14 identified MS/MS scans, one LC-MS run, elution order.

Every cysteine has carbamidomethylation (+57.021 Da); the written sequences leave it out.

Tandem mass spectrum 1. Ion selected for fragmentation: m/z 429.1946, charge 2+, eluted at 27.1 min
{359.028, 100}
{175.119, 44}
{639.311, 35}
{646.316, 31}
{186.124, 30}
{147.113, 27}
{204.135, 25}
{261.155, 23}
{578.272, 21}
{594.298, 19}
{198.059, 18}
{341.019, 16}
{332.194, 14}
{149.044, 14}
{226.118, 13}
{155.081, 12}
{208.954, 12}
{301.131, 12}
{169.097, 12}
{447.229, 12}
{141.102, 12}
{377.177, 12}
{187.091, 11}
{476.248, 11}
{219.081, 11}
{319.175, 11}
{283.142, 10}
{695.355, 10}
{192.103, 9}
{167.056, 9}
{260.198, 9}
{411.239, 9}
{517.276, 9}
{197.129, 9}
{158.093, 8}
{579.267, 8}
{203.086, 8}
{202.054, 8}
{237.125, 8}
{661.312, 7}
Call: AM[+15.9949]YVSDR
Chance of being right: 98%
Modified residues: oxidation on M2
Species: Rattus norvegicus
Precursor neutral mass: 856.375 Da
Peak labels: 175.119 y1, 639.311 y5, 155.081 b2-CH4SO, 377.177 y3, 476.248 y4, 219.081 b2, 158.093 y1-NH3

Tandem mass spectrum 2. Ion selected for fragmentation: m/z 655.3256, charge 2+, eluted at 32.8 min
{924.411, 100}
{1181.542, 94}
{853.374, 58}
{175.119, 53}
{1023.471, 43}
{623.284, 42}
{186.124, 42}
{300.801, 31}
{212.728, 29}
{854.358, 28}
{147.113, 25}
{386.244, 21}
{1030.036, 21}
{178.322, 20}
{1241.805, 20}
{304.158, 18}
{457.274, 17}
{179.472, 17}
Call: KGTVATEMSTER
Chance of being right: 99%
Modified residues: none
Species: Rattus norvegicus
Precursor neutral mass: 1308.637 Da
Peak labels: 924.411 y8, 1181.542 y11, 853.374 y7, 175.119 y1, 1023.471 y9, 623.284 y5, 186.124 b2, 386.244 b4, 304.158 y2, 457.274 b5

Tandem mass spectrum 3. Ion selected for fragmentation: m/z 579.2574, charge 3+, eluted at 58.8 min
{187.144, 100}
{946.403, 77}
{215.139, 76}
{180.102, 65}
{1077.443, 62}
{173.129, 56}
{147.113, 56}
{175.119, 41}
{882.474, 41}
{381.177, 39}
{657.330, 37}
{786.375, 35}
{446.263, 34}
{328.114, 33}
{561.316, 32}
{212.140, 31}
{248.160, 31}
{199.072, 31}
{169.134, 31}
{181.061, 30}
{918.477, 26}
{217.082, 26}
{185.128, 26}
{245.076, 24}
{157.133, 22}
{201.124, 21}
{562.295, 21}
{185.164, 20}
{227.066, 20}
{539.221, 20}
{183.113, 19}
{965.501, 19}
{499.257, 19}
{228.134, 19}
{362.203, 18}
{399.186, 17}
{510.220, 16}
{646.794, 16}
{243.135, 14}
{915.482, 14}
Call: EDTVTLMCEGTHNTK
Chance of being right: 99%
Modified residues: only the fixed ones
Precursor neutral mass: 1734.750 Da
Peak labels: 946.403 y8, 1077.443 y9, 147.113 y1, 657.330 y6, 786.375 y7, 328.114 b3-H2O, 248.160 y2, 217.082 a2, 245.076 b2, 227.066 b2-H2O, 539.221 y9++, 499.257 y4, 362.203 y3

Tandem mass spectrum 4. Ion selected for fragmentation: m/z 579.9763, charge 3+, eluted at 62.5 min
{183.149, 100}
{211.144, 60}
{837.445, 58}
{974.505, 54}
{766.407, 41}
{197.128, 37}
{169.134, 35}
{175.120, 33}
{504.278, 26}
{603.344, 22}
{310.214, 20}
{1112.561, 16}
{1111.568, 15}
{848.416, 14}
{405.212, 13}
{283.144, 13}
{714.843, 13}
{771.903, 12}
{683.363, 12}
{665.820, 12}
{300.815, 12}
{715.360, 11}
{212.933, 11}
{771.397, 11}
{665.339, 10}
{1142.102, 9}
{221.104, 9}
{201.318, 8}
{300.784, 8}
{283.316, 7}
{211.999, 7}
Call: VPLVAM[+15.9949]HHAYVVTER
Chance of being right: 99%
Modified residues: oxidation on M6
Species: Rattus norvegicus
Precursor neutral mass: 1736.907 Da
Peak labels: 183.149 int PL-CO, 211.144 int PL, 837.445 y7, 974.505 y8, 766.407 y6, 197.128 b2, 169.134 a2, 175.120 y1, 504.278 y4, 603.344 y5, 310.214 b3, 1111.568 y9, 405.212 y3, 714.843 y12++, 771.903 y13++ isotope, 771.397 y13++, 665.339 int PLVAM[+15.9949]H

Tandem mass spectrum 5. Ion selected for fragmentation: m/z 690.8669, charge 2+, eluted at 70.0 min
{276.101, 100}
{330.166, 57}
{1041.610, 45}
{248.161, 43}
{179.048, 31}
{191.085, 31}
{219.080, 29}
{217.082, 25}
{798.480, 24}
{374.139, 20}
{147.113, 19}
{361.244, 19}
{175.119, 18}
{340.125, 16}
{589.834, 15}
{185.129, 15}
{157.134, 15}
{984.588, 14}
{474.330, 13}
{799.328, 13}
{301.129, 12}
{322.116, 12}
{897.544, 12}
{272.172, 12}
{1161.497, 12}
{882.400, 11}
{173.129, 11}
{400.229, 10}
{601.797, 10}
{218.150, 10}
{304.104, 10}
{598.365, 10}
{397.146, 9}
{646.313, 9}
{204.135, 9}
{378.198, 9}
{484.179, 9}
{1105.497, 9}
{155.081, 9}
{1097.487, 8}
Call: DSHGSVSIVVGAPR
Chance of being right: 99%
Modified residues: none
Precursor neutral mass: 1379.719 Da
Peak labels: 1041.610 y11, 798.480 y8, 175.119 y1, 340.125 b3, 589.834 y12++, 984.588 y10, 322.116 b3-H2O, 897.544 y9, 272.172 y2, 400.229 y4, 598.365 y6, 397.146 b4, 484.179 b5

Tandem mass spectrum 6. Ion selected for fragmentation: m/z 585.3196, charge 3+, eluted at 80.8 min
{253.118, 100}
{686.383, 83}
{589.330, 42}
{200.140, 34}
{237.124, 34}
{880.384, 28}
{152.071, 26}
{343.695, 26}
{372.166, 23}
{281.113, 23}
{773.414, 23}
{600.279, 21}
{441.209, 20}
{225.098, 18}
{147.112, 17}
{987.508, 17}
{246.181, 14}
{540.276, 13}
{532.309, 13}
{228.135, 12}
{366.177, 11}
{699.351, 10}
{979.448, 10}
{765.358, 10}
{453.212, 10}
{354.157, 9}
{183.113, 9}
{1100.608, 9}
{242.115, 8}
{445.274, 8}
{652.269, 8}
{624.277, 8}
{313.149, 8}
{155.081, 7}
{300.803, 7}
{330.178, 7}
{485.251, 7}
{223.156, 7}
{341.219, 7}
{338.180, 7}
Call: NLLLTDQGSTHNITVK
Chance of being right: 90%
Modified residues: none
Species: Rattus norvegicus
Precursor neutral mass: 1752.937 Da
Peak labels: 200.140 a2, 147.112 y1, 246.181 y2, 228.135 b2, 341.219 b3

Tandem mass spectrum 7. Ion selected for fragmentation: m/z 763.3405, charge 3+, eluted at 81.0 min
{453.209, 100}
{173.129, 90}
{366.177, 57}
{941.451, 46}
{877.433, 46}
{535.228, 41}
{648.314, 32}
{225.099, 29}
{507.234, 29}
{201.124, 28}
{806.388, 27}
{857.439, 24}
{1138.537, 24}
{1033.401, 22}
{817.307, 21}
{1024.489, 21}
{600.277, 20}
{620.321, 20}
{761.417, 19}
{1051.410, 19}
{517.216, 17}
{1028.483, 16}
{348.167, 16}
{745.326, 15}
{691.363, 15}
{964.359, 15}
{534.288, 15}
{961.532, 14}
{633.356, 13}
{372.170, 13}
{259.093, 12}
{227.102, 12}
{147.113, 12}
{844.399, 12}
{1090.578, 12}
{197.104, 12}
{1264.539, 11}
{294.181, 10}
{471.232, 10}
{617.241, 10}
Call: SIEELSDWDGQSPPTM[+15.9949]SHQK
Chance of being right: 90%
Modified residues: oxidation on M16
Precursor neutral mass: 2287.000 Da
Peak labels: 173.129 a2, 941.451 y8, 201.124 b2, 1138.537 y10-H2O, 1028.483 y9, 147.113 y1, 844.399 y7, 471.232 y8++

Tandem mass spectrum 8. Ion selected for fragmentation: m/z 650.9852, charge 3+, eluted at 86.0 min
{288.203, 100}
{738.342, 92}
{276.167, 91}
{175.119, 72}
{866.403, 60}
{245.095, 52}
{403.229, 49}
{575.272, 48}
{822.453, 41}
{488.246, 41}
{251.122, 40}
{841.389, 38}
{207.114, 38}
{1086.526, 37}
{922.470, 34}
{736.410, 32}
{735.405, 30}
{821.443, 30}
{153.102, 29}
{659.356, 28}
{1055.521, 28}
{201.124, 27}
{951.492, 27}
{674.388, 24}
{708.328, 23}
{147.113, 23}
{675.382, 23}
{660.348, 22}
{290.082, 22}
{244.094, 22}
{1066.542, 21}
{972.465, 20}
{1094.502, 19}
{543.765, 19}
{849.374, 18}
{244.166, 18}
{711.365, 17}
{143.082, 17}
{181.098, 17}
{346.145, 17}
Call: AAIGDTTVQDIQYSPDTR
Chance of being right: 99%
Modified residues: none
Precursor neutral mass: 1949.934 Da
Peak labels: 738.342 y6, 276.167 y2, 175.119 y1, 866.403 y7, 488.246 y4, 972.465 b10, 1094.502 y9, 849.374 y7-NH3, 711.365 b8-H2O, 143.082 b2

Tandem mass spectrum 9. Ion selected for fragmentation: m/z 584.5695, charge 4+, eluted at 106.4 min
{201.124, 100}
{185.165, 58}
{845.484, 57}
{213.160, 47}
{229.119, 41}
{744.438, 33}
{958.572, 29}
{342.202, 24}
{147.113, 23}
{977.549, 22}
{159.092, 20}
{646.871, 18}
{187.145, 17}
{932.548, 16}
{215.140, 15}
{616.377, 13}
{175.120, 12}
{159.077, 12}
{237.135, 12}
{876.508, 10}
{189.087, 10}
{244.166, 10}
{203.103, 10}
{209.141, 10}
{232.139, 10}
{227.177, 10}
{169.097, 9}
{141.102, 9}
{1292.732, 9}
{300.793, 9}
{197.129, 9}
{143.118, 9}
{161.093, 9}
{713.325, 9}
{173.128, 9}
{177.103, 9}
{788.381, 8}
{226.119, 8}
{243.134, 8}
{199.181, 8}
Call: DILVTSEDGITTITFNRPSKK
Chance of being right: 90%
Modified residues: none
Precursor neutral mass: 2334.249 Da
Peak labels: 201.124 a2, 229.119 b2, 342.202 b3, 147.113 y1, 977.549 y8, 646.871 y11++, 876.508 y7, 1292.732 y11

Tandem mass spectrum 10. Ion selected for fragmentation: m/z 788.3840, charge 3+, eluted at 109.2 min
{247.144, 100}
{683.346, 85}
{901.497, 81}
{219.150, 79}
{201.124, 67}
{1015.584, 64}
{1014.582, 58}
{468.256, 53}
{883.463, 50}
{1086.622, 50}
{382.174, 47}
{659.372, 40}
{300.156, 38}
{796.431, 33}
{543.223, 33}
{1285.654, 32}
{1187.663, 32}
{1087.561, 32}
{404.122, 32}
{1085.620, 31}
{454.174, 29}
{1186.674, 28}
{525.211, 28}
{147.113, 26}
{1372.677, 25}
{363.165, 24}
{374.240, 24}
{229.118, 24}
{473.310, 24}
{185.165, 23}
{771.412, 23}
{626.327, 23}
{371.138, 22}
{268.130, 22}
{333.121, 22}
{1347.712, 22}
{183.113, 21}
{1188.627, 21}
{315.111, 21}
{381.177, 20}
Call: VFVCDQLESPTGFSLGSAPSHK
Chance of being right: 90%
Modified residues: only the fixed ones
Precursor neutral mass: 2362.130 Da
Peak labels: 247.144 b2, 683.346 y7, 219.150 a2, 468.256 y4, 883.463 y9, 796.431 y8, 1285.654 y13, 1087.561 y11, 404.122 int CDQ, 147.113 y1, 1372.677 y14, 626.327 y6

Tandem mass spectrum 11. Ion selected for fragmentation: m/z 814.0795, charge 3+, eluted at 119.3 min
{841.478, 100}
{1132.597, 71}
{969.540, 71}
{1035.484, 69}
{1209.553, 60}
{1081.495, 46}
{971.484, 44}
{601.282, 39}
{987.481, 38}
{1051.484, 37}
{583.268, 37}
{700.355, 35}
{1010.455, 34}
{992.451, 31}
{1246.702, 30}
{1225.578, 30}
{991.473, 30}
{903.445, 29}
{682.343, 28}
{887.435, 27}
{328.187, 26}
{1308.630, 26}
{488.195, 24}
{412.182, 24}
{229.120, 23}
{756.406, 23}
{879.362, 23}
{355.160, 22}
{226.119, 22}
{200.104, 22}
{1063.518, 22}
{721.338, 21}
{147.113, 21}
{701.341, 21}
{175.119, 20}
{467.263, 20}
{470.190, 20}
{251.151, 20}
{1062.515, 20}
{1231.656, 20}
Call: EAYDRDFLAQVYGAPQLQVEK
Chance of being right: 90%
Modified residues: none
Species: Rattus norvegicus
Precursor neutral mass: 2439.217 Da
Peak labels: 841.478 y7, 1132.597 y10, 969.540 y9, 1209.553 b10, 1081.495 b9, 1010.455 b8, 992.451 b8-H2O, 1308.630 b11, 879.362 b7-H2O, 226.119 int GAP, 147.113 y1, 467.263 int PQLQ, 1231.656 y11

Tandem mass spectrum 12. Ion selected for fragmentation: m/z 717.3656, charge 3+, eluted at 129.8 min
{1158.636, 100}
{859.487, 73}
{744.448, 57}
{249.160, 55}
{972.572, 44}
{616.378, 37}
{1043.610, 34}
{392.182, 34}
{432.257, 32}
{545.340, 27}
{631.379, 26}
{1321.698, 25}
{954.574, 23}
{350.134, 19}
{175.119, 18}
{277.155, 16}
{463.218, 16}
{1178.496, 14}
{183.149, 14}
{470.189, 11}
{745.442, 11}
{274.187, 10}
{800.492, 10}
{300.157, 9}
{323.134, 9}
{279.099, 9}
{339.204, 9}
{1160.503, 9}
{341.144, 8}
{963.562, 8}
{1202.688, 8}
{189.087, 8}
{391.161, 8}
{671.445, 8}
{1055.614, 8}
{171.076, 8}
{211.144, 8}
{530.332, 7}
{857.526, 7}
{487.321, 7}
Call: ESGYNM[+15.9949]IHFTPLQALGLSR
Chance of being right: 90%
Modified residues: oxidation on M6
Species: Rattus norvegicus
Precursor neutral mass: 2149.075 Da
Peak labels: 744.448 y7, 616.378 y6, 432.257 y4, 545.340 y5, 954.574 y9, 175.119 y1, 1178.496 b10-H2O, 339.204 int PLQ, 1202.688 y11, 189.087 a2, 1055.614 y10, 857.526 y8

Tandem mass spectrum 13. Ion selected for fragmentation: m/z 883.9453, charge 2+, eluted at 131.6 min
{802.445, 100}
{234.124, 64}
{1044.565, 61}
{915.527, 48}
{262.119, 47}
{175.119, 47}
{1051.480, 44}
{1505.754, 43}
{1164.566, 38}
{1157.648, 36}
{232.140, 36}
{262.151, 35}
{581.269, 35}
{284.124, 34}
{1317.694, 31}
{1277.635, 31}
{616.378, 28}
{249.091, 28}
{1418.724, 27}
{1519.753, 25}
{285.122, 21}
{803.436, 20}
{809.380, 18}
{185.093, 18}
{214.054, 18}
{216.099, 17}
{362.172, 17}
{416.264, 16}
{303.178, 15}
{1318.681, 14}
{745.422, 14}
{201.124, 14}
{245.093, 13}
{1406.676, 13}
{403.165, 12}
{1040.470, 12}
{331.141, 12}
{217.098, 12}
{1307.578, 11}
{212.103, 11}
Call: NFSTCLELGESLLQR
Chance of being right: 99%
Modified residues: only the fixed ones
Precursor neutral mass: 1765.876 Da
Peak labels: 802.445 y7, 234.124 a2, 1044.565 y9, 915.527 y8, 262.119 b2, 175.119 y1, 1505.754 y13, 1157.648 y10, 1317.694 y11, 616.378 y5, 1418.724 y12, 416.264 y3, 303.178 y2, 745.422 y6, 201.124 int SL, 245.093 b2-NH3, 403.165 int CLE, 331.141 b3-H2O

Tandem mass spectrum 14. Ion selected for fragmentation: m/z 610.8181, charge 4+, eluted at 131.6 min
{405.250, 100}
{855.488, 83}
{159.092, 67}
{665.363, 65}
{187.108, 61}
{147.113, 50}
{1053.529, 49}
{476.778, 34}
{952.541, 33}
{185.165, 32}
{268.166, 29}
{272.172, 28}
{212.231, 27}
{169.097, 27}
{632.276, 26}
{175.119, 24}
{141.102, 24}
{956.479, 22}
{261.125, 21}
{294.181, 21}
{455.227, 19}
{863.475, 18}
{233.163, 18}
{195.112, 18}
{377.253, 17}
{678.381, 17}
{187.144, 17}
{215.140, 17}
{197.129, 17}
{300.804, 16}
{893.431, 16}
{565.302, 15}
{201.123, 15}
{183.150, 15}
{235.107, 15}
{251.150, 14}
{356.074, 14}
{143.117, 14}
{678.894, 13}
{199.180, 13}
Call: IHDEHLFIITHQAYELWFK
Chance of being right: 90%
Modified residues: none
Species: Rattus norvegicus
Precursor neutral mass: 2439.243 Da
Peak labels: 159.092 immonium W, 147.113 y1, 632.276 b5, 956.479 y7, 294.181 y2, 251.150 b2

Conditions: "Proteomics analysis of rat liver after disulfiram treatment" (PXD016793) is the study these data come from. The analysed material came from Rattus norvegicus. Recorded for this sample: strain: Sprague-Dawley; material: liver; treatment: disulfiram; dose: 100 mg/kg body weight; medium: standard diet; time: 12 weeks. For digestion, trypsin was used. Spectra were recorded on Q Exactive using HCD fragmentation.